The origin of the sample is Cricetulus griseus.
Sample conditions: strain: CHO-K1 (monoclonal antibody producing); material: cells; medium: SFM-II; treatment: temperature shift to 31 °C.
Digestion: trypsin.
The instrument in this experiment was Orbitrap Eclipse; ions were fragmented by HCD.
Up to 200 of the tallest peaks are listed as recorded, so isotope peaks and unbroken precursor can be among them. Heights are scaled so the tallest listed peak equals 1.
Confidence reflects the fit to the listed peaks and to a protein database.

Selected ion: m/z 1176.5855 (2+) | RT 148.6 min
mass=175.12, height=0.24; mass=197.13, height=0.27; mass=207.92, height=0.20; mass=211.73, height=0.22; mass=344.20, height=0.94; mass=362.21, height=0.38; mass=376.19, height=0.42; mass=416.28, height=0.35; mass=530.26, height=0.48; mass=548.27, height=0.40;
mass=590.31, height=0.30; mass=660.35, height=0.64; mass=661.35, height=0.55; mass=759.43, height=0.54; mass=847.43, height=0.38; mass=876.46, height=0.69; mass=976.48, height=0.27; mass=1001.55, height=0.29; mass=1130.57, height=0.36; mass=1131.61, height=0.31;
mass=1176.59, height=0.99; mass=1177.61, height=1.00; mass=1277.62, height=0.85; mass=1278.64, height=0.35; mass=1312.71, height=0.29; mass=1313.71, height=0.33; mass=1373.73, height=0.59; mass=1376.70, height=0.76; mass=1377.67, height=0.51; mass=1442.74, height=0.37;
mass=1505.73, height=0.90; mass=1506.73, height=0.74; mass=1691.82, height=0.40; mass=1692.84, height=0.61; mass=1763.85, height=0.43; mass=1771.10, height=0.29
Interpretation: ITFLDAWEVM[Oxidation]EELVDEGLVK (99%)
Modified residues: oxidation on M10 | Molecular formula: C107H166N22O35S | Intensity explained: 60% | Cleavages seen: 10 of 19 | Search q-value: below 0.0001 | Protein match: Aldose reductase-related protein 2 (AKR1B8, O08782) | Protein positions: 136-155 | Precursor neutral mass: 2351.156 Da | Residues whose order the peaks leave open: I1-F3, L4-D5, M10-E11, E12-L13, D15-E16, G17-K20
Labelled peaks:
ion	m/z
b2-H2O+	197.13
b3-H2O+	344.20
b3+	362.21
FLD internal	376.19
y4+	416.28
b5+	590.31
y6+	660.35
y6+ isotope	661.35
y7+	759.43
b7+	847.43
b8+	976.48
y9+	1001.55
precursor++	1176.59
y11+	1277.62
y12+	1376.70
y13+	1505.73
y13+ isotope	1506.73
y14+	1691.82
b14+	1692.84